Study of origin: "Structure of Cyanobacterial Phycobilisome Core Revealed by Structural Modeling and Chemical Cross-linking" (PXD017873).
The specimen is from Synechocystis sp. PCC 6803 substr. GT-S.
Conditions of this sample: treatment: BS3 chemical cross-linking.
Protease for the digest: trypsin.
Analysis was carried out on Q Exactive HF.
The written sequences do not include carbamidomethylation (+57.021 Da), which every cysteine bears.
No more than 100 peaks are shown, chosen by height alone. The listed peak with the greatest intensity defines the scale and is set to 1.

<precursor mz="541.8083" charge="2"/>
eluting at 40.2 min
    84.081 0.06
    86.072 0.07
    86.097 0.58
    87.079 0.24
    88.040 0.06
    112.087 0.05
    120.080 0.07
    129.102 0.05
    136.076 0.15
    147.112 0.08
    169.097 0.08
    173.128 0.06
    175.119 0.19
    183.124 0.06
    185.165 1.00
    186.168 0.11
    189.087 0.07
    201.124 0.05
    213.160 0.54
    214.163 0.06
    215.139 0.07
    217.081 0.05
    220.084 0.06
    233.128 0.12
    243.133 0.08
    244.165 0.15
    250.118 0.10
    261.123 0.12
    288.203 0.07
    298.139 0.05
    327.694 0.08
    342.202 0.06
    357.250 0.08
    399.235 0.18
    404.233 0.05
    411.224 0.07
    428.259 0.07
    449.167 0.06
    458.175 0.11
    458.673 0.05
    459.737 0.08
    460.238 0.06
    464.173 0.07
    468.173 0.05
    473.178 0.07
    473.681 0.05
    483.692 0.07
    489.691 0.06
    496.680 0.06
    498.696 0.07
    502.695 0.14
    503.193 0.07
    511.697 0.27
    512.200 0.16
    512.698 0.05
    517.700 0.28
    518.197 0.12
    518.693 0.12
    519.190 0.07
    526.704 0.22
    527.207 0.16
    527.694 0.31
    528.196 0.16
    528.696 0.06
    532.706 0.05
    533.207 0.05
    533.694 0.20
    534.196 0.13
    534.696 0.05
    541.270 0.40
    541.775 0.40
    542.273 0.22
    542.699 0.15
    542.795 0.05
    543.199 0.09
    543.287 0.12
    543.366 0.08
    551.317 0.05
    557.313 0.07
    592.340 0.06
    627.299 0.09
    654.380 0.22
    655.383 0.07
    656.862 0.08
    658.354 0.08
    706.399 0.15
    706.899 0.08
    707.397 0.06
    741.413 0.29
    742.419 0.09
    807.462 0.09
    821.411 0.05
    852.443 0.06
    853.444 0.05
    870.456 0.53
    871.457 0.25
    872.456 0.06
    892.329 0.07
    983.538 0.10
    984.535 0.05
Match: VLESPAELPK
Probability: 99%
Close rivals: none
Modifications: none
Molecular formula: C49H83N11O16
Precursor mass error: +0.1 ppm
Intensity explained: 37%
Cleavages seen: 7 of 9
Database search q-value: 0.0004
From protein: Putative ATP-dependent Clp protease proteolytic subunit-like (clpR, P74466)
Protein positions: 211-220
Neutral mass: 1081.602 Da
What each peak is:
  84.081 imm K-17
  86.097 imm L/I
  129.102 y1-18
  147.112 y1
  185.165 a2
  186.168 a2 13C
  213.160 b2
  214.163 b2 13C
  244.165 y2
  298.139 int. PAE
  327.694 y6^2
  342.202 b3
  357.250 y3
  411.224 b4-18
  654.380 y6
  655.383 y6 13C
  741.413 y7
  742.419 y7 13C
  852.443 y8-18
  853.444 y8-18 13C
  870.456 y8
  871.457 y8 13C
  872.456 y8 13C2
  983.538 y9
  984.535 y9 13C